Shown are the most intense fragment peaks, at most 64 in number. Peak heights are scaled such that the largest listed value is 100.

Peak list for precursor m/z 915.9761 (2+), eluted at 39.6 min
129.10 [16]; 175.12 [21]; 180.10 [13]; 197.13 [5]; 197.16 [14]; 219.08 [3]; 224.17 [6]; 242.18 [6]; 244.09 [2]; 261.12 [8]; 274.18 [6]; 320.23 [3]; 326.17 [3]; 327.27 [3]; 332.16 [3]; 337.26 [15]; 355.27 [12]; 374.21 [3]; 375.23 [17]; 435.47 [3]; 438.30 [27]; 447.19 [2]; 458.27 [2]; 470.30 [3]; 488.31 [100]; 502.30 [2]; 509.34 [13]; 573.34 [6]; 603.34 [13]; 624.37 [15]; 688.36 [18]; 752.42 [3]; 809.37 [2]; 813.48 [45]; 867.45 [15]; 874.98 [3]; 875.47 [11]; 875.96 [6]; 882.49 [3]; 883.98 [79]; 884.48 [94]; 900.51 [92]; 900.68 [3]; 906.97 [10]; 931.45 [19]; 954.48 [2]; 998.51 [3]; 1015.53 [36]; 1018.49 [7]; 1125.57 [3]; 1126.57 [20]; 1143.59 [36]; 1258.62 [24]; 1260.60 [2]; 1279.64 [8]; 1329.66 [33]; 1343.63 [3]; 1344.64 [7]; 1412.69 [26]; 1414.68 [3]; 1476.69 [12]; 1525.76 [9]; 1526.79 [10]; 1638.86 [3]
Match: KLLM[Oxidation]ADQDSPLDLTVR, 99%
PTMs: oxidation on M4 | Precursor mass error: -9.9 ppm | Explained intensity: 89% | Cleavages seen: 13 of 15 | Protein match: Ligand-dependent corepressor (LCOR, Q96JN0) | Taxon: Homo sapiens | Observed mass: 1829.938 Da
Peak labels: y4 at 488.31, prec-CH4SO++ M+1 at 884.48, y8 at 900.51, prec-CH4SO++ at 883.98, y7 at 813.48, y9 at 1015.53, y10 at 1143.59, y12 at 1329.66, b4-CH4SO at 438.30, y13-CH4SO at 1412.69, y11 at 1258.62, y1 at 175.12, y10-NH3 at 1126.57, b8 at 931.45, b6 at 688.36, y3 at 375.23, b3-H2O at 337.26, b6-CH4SO at 624.37, b8-CH4SO at 867.45, y5 at 603.34, b5-CH4SO at 509.34, b3 at 355.27, y13 at 1476.69, prec-H2O++ at 906.97, y14-CH4SO at 1525.76, internal LM[Oxidation] at 261.12, b12-CH4SO at 1279.64, b9 at 1018.49, y2 at 274.18, b2 at 242.18, b2-H2O at 224.17, b5 at 573.34, b12 at 1343.63, y8-H2O at 882.49, a3 at 327.27, y4-H2O at 470.30, internal PLD at 326.17, y9-NH3 at 998.51, b7-CH4SO at 752.42, internal LLM[Oxidation] at 374.21, y15-CH4SO at 1638.86, y10-H2O at 1125.57, internal LM[Oxidation]A at 332.16, internal M[Oxidation]A at 219.08, b9-CH4SO at 954.48, b4 at 502.30, internal LM[Oxidation]AD at 447.19, internal DQ at 244.09

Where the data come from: The sample was taken from Homo sapiens. Peptides were fragmented with HCD.